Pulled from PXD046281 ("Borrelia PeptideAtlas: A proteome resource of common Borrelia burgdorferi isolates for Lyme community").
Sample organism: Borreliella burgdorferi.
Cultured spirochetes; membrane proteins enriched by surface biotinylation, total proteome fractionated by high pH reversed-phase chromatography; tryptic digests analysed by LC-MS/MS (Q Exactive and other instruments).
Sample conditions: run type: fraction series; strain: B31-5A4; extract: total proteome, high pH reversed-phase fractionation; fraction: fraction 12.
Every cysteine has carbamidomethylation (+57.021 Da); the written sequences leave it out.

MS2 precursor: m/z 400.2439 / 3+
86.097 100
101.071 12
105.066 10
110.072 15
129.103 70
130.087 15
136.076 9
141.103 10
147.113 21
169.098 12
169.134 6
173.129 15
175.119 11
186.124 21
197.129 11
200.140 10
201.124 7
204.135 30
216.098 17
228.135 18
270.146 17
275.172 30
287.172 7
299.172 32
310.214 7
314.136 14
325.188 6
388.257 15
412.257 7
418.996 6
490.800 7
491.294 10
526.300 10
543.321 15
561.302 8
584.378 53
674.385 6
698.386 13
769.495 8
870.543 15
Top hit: INALLGN(deam)NKLK (50%) / INALLGNN(deam)KLK (50%)
Measured neutral mass: 1197.710 Da
Fragment assignments for the leading candidate:
  86.097 imm L/I
  129.103 y1-H2O
  130.087 y1-NH3
  147.113 y1
  200.140 a2
  228.135 b2
  299.172 b3
  412.257 b4
  543.321 y10^2+
  674.385 y6